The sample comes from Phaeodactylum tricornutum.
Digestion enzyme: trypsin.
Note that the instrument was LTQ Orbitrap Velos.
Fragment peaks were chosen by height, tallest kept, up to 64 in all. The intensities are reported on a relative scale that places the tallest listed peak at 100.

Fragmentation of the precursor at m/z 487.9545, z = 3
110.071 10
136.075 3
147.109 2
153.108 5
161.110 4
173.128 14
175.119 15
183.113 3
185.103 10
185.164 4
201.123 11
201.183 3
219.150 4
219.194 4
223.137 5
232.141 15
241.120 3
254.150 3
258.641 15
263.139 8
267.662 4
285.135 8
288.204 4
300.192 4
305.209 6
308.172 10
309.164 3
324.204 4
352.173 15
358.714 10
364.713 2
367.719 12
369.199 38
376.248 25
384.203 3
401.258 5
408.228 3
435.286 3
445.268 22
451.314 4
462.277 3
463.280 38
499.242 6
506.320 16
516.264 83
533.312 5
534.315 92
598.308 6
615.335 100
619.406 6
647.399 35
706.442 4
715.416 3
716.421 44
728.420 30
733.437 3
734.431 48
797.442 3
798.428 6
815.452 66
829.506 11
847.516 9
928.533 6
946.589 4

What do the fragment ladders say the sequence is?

With a charge of 3+, the precursor at m/z 487.9545 amounts to 1460.842 Da as a neutral molecule.

The y ions, taken from the C-terminus, build up from water plus a proton (19.018):
y1 175.119: +156.101 = R
y2 232.141: +57.022 = G
y3 369.199: +137.058 = H
y4 516.264: +147.065 = F
y5 615.335: +99.071 = V
y6 728.420: +113.085 = L/I
y7 815.452: +87.032 = S
y8 928.533: +113.081 = L/I
Going from the last y ion to the whole peptide (MH+): 533.32 = possibly Q + T, after taking off the terminal +304.21

Here is the b series, read from the N-terminus and starting from a proton (1.007):
b1 376.248: +375.241 = A with the terminal +304.21
b2 463.280: +87.032 = S
b3 534.315: +71.035 = A
b4 647.399: +113.084 = L/I
b5 734.431: +87.032 = S
b6 847.516: +113.085 = L/I
b7 946.589: +99.073 = V

The spectrum is assigned to (itraq8)-ASALSIVFHGR, calculated mass 1460.841 Da. The steps do not tell L from I, so the letters chosen there are not shown by the ladders.

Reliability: confident
Fragment assignments: Imm-H (110.07), internal-LS-CO (173.13), y1 (175.12), internal-LS-H2O (183.11), y3++ (185.10), internal-LS (201.12), y2 (232.14), y4++ (258.64), internal-FH (285.14), internal-SIV (300.19), y5++ (308.17), y3-NH3 (352.17), y6++ (364.71), y3 (369.20), b1 (376.25), internal-VFH (384.20), y7++ (408.23), a2 (435.29), b2-H2O (445.27), b2 (463.28), y4-NH3 (499.24), a3 (506.32), y4 (516.26), b3 (534.32), y5-NH3 (598.31), y5 (615.34), a4 (619.41), b4 (647.40), a5 (706.44), b5-H2O (716.42), y6 (728.42), b5 (734.43), y7-H2O (797.44), y7-NH3 (798.43), y7 (815.45), b6-H2O (829.51), b6 (847.52), y8 (928.53), b7 (946.59)